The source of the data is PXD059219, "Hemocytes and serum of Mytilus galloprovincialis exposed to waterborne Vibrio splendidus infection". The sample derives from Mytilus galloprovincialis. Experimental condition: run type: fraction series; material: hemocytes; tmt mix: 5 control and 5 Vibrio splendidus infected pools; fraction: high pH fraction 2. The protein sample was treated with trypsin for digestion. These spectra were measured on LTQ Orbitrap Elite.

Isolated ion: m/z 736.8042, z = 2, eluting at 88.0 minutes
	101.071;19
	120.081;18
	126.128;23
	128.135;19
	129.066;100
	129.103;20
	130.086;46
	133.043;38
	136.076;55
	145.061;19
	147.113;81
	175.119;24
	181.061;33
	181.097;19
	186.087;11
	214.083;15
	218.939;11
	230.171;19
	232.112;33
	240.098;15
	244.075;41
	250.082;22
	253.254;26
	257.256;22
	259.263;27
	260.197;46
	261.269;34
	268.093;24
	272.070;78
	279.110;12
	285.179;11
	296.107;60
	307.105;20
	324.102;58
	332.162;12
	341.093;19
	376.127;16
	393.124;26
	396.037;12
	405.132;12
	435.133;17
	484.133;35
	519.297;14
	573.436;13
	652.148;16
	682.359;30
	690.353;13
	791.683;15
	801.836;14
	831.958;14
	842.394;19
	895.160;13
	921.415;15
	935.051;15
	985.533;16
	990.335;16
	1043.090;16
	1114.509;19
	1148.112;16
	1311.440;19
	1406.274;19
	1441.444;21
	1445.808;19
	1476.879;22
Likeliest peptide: [Gln->pyro-Glu]-QC[Carbamidomethyl]SGSQC[Carbamidomethyl]YC[Carbamidomethyl]VLK
How sure: 99%
Modified residues: cyclisation to pyroglutamate on the N-terminus, carbamidomethylation on C2, carbamidomethylation on C7 and carbamidomethylation on C9; Formula: C59H93N17O21S3; Theoretical neutral mass: 1471.5894 Da; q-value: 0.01; Protein: Thyroglobulin type-1 domain-containing protein (MGAL_10B089008, A0A8B6C4T2); Taxon: Mytilus galloprovincialis
Annotation:
imm Q 101.071
y(1)-H2O 129.103
y(1)-NH3 130.086
imm C(cam) 133.043
imm Y 136.076
y(1) 147.113
a(2) 244.075
y(2) 260.197
b(2) 272.070
b(3)-H2O 341.093
int. SQC[Carbamidomethyl] 376.127
int. C[Carbamidomethyl]YC[Carbamidomethyl] 484.133
y(4) 519.297
y(5) 682.359
y(6) 842.394
y(9) 1114.509